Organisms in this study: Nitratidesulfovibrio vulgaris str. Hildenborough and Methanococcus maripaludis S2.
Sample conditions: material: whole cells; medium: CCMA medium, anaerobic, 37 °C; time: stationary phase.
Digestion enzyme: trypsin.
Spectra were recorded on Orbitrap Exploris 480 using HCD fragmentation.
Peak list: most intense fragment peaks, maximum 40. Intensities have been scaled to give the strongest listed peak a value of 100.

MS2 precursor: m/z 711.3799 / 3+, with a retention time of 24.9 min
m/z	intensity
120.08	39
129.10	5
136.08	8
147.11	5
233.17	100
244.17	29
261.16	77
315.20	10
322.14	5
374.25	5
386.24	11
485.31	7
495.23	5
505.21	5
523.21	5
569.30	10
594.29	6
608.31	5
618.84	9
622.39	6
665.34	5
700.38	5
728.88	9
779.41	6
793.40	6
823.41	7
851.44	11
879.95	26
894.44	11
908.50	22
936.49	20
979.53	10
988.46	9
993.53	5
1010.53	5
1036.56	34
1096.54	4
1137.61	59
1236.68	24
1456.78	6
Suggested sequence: IFLGGSTGYVTGAGTQHVAAPK
Estimated confidence: 99%
Chemical formula: C96H150N26O29
Theoretical neutral mass: 2131.1062 Da
Cleavages seen: 16 of 21
Observed mass: 2131.118 Da
Residues the ladder does not order: I1-F2, G5-S6, G14-H17
Peak assignments:
immonium F 120.08
y1-H2O 129.10
immonium Y 136.08
y1 147.11
a2 233.17
y2 244.17
b2 261.16
y3 315.20
internal TGY 322.14
b3 374.25
y4 386.24
y5 485.31
y12^2 569.30
y13^2 618.84
y14^2 700.38
y15^2 728.88
y16^2 779.41
y18^2 851.44
y19^2 879.95
y9 908.50
y20^2 936.49
y10 979.53
y11 1036.56
y12 1137.61
y13 1236.68
y15 1456.78